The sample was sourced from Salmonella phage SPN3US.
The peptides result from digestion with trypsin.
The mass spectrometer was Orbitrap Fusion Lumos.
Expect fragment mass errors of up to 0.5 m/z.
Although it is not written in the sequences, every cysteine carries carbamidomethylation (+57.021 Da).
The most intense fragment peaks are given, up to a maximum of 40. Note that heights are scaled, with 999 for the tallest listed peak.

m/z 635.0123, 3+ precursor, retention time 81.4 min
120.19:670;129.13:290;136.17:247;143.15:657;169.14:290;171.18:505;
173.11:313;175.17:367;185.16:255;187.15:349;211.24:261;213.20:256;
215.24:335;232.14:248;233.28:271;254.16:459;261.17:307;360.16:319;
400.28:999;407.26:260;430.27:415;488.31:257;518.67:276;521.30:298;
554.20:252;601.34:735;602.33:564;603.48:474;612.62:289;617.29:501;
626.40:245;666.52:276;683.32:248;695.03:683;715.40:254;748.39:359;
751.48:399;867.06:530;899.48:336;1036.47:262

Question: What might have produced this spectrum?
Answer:
* AVACLGPVVHALLSDPQR, 99%

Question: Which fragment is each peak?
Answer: 143.15 [a2] | 171.18 [b2] | 175.17 [y1] | 400.28 [y3] | 518.67 [y9^2+] | 602.33 [y5] | 666.52 [y12^2+] | 695.03 [y13^2+ or b14^2+] | 715.40 [y6] | 751.48 [y14^2+] | 867.06 [y16^2+] | 899.48 [y8] | 1036.47 [y9]

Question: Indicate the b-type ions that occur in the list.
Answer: b2.

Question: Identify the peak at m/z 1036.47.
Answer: For m/z 1036.47, the assignment is y9: the last 9 residues (HALLSDPQR), charge 1+.

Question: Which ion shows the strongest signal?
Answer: m/z 400.28: y3, the last 3 residues (PQR), charge 1+.

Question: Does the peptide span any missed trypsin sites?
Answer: It has none.